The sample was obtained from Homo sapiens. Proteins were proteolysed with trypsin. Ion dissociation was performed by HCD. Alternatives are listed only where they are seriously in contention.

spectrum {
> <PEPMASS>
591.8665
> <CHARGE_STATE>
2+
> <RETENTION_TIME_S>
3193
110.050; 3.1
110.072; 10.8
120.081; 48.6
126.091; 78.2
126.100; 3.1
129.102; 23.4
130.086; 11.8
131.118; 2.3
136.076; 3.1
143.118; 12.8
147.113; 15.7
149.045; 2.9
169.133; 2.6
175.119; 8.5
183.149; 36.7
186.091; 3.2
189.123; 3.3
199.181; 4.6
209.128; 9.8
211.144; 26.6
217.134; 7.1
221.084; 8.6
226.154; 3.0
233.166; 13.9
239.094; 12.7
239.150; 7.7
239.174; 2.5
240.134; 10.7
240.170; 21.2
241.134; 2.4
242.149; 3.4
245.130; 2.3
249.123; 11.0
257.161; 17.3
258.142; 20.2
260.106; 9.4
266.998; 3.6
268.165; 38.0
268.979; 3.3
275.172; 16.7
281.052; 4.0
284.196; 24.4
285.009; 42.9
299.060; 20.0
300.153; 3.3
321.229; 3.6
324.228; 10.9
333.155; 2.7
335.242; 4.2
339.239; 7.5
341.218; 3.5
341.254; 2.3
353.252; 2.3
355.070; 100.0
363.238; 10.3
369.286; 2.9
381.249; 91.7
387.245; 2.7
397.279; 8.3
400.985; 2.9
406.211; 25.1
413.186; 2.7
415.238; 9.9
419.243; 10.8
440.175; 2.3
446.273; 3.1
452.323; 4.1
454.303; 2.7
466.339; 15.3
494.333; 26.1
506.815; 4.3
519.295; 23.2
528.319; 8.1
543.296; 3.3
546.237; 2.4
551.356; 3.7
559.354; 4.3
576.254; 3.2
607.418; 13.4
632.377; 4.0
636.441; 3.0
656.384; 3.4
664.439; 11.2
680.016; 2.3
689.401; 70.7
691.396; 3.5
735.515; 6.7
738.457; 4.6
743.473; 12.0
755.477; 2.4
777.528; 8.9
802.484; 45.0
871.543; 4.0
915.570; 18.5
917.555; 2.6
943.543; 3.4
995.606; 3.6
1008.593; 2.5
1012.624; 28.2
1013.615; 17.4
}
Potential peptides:
1) [Acetyl]-KPIIGILMQK (uncertain, 55%)
2) K[Acetyl]PIIGILMQK (uncertain, 45%)
These differ only in where the modification sits.
From protein: Gamma-glutamyl hydrolase (GGH, Q92820); Residues: 33-42; Neutral mass: 1181.718 Da
Marked peaks (top candidate): {"129.102": "y1-H2O+", "130.086": "y1-NH3+", "143.118": "a1+", "147.113": "y1+", "240.170": "a2+", "257.161": "y2-H2O+", "258.142": "y2-NH3+", "268.165": "b2+", "275.172": "y2+", "284.196": "internal IIG", "324.228": "internal PII", "353.252": "a3+", "363.238": "b3-H2O+", "381.249": "b3+", "397.279": "internal IIGI", "406.211": "y3+", "415.238": "internal GILM", "446.273": "b8-NH3++", "466.339": "a4+", "494.333": "b4+", "506.815": "y9++", "519.295": "y4+", "551.356": "b5+", "607.418": "internal PIIGIL", "632.377": "y5+", "636.441": "a6+", "664.439": "b6+", "689.401": "y6+", "777.528": "b7+", "802.484": "y7+", "915.570": "y8+", "1012.624": "y9+"}